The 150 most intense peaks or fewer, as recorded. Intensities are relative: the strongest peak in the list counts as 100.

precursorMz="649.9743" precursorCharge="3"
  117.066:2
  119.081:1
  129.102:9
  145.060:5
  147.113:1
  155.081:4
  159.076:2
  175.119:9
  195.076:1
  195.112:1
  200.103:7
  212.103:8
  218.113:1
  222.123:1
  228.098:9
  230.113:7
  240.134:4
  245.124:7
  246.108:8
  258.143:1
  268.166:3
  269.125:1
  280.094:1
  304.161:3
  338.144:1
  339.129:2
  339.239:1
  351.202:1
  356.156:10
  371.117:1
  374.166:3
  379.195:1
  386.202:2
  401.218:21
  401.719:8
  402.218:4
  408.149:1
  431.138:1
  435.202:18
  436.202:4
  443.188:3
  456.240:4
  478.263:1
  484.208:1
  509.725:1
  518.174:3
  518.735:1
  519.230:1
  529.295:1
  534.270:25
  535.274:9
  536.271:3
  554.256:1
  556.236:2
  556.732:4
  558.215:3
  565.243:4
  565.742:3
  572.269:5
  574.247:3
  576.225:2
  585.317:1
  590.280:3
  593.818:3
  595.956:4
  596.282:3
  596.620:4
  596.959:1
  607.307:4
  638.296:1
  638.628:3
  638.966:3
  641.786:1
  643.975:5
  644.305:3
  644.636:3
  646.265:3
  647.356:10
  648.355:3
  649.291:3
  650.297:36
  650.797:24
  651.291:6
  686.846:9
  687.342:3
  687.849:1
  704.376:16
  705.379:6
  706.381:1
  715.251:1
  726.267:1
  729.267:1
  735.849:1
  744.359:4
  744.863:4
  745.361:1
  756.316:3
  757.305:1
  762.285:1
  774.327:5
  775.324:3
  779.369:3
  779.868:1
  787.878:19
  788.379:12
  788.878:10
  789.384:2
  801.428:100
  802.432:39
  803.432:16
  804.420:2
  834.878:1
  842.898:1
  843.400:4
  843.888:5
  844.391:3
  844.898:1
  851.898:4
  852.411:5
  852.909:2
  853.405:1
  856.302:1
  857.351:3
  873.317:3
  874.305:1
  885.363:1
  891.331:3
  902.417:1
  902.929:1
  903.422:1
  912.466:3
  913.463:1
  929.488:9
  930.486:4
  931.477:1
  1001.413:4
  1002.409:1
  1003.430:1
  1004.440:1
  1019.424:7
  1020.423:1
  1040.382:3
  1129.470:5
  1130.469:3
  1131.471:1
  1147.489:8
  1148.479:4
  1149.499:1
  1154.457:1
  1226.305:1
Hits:
* SGTQSDGEEKQPGLVMER (almost certain)
Modified residues: none; Monoisotopic mass: 1946.9004 Da; Share of listed intensity explained: 71%; Bonds covered: 15 of 17; Observed mass: 1946.901 Da
Peak assignments:
y_7 801.428
y_7 M+1 802.432
y_4 534.270
y_7^2 401.218
y_14^2 787.878
y_3 435.202
y_6 704.376
y_7 M+2 803.432
y_14^2 M+1 788.379
b_4-H2O 356.156
y_14^2 M+2 788.878
y_5 647.356
y_8 929.488
y_1 175.119
b_3-H2O 228.098
y_12^2 686.846
y_4 M+1 535.274
int TQ-H2O 212.103
y_7^2 M+1 401.719
b_3 246.108
b_11 1147.489
int TQ 230.113
b_10 1019.424
y_6 M+1 705.379
p-H2O^3 643.975
b_2 145.060
b_11-H2O 1129.470
b_11-H2O^2 565.243
y_15-NH3^2 843.400
int EK-H2O 240.134
y_3 M+1 436.202
y_13^2 M+1 744.863
y_8 M+1 930.486
b_10-H2O 1001.413
y_7^2 M+2 402.218
int PG 155.081
y_13^2 744.359
y_15^2 851.898
y_8-H2O^2 456.240
y_10^2 593.818
b_4 374.166
b_5-H2O 443.188
p-H2O^3 M+2 644.636
b_11-H2O M+1 1130.469
b_11^2 574.247
y_5 M+1 648.355
b_11-H2O^2 M+1 565.742
y_12^2 M+1 687.342
int PGL 268.166
y_2 304.161
b_6-H2O 558.215
p-H2O^3 M+1 644.305
y_8-NH3 912.466
b_9-H2O 873.317
b_9 891.331
y_14-NH3^2 779.369
int GT 159.076
y_14^2 M+3 789.384
int EKQ 386.202
a_2 117.066
b_6 576.225
y_9^2 529.295
b_10 M+1 1020.423
a_3 218.113
int EK 258.143
b_10-H2O M+1 1002.409
y_13^2 M+2 745.361
int DGEE 431.138
y_15-H2O^2 842.898
y_12^2 M+2 687.849
y_6 M+2 706.381
y_14-NH3^2 M+1 779.868
b_8 762.285
y_8-NH3 M+1 913.463
b_9-NH3 874.305
b_11-H2O M+2 1131.471
y_13-NH3^2 735.849

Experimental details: Organism of origin: Homo sapiens. Fragmentation: HCD.